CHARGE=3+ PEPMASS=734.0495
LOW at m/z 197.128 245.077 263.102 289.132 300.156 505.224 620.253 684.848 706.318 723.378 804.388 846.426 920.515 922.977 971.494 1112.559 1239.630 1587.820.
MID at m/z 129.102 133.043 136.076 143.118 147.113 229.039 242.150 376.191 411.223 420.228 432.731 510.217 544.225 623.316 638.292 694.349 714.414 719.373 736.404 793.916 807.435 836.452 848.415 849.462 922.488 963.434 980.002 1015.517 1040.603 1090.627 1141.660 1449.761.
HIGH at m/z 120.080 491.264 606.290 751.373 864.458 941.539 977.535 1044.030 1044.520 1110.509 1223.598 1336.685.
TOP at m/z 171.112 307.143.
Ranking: {"LGAN[+0.9840]SGLHIIIFDEIDAIC[+57.0215]K": "fairly confident, 95%"}
Elemental formula: C98H158N24O31S
Mass error: +1.0 ppm
Bonds covered: 17 of 19
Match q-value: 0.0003
Neutral mass: 2199.127 Da
Order not fixed by the main ion series: S5-L7
Matched peaks:
171.112  b2
307.143  y2
1110.509  y9
606.290  y5
120.080  imm F
751.373  b8
977.535  b10
864.458  b9
1336.685  y11
491.264  y4
1223.598  y10
1044.030  y19^2
963.434  y8
848.415  y7
719.373  y6
980.002  y17^2
143.118  a2
922.488  y16^2
432.731  b9^2
242.150  b3
1449.761  y12
147.113  y1
420.228  y3
793.916  y13^2
376.191  b8^2
1015.517  y18^2
129.102  y1-H2O
1090.627  b11
133.043  imm C(cam)
245.077  int. DE
263.102  int. FD
971.494  y17-NH3^2
846.426  b16-H2O^2
723.378  a8
289.132  y2-H2O
300.156  int. IDA

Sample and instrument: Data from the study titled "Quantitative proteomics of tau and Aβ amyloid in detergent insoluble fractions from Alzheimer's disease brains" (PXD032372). In terms of species, the sample is from Homo sapiens. Experimental condition: material: frontal cortex; clinical group: Alzheimer's disease. Protease for the digest: trypsin. Data were collected with HCD fragmentation on Orbitrap Eclipse.